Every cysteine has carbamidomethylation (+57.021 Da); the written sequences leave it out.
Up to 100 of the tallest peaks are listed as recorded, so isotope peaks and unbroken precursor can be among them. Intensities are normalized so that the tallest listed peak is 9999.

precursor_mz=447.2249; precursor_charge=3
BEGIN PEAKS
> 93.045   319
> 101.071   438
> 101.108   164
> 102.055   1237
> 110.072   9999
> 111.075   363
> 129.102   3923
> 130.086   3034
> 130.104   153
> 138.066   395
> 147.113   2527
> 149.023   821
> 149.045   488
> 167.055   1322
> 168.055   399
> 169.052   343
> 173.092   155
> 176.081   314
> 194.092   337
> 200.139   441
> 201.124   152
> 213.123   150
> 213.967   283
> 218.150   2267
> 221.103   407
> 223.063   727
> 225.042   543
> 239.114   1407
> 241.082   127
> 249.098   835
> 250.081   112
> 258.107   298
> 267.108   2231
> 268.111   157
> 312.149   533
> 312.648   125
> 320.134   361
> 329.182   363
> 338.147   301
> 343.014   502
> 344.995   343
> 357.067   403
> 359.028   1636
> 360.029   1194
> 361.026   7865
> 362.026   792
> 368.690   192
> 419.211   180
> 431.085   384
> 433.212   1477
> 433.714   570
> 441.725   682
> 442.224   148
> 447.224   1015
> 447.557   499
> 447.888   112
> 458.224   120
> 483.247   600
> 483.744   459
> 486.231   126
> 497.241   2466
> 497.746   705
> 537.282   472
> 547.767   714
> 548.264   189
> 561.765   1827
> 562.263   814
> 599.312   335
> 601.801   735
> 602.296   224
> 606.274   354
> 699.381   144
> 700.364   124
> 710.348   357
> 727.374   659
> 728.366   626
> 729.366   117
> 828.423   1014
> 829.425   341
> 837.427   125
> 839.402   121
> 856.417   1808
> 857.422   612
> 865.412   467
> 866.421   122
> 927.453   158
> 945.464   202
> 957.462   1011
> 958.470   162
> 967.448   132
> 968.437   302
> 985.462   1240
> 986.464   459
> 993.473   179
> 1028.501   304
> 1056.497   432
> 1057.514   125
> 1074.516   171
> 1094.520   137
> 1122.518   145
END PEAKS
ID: HEAERLEQEAK
Conf.: 0.99
Other contenders: nothing close
Modifications: none
Chemical formula: C55H90N18O21
Calculated monoisotopic mass: 1338.6528 Da
Precursor error: +0.1 ppm
Backbone bonds with an ion: 9 of 10
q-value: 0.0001
Residues whose order the peaks leave open: E4-R5
Marked peaks: 101.071: imm Q, 101.108: imm K, 102.055: imm E, 110.072: imm H, 111.075: imm H isotope, 129.102: y1-H2O, 130.086: y1-NH3, 130.104: y1-H2O isotope, 147.113: y1, 200.139: y2-H2O, 201.124: y2-NH3, 218.150: y2, 239.114: a2, 249.098: b2-H2O, 258.107: internal-EQ, 267.108: b2, 268.111: b2 isotope, 312.149: b5++, 312.648: b5++ isotope, 320.134: b3-H2O, 329.182: y3-H2O, 338.147: b3, 368.690: b6++, 433.212: b7++, 433.714: b7++ isotope, 447.224: prec+++, 447.557: prec+++ isotope, 447.888: prec+++ 2nd isotope, 458.224: y4-NH3, 486.231: internal-EAER, 497.241: b8++, 497.746: b8++ isotope, 537.282: y9++, 561.765: b9++, 562.263: b9++ isotope, 601.801: y10++, 837.427: a7, 865.412: b7, 866.421: b7 isotope, 993.473: b8, 1094.520: a9, 1122.518: b9

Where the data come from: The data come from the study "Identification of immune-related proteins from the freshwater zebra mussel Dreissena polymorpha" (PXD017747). The sample was prepared from Dreissena polymorpha. Hemolymph centrifuged into hemocytes (Tri-reagent extraction) and plasma (acetone precipitation); short SDS-PAGE migration, single band, trypsin digestion; nanoLC C18 90 min gradient, Q Exactive HF data-dependent Top20, spectral counting. Protease used: trypsin. The spectra were recorded on Q Exactive HF.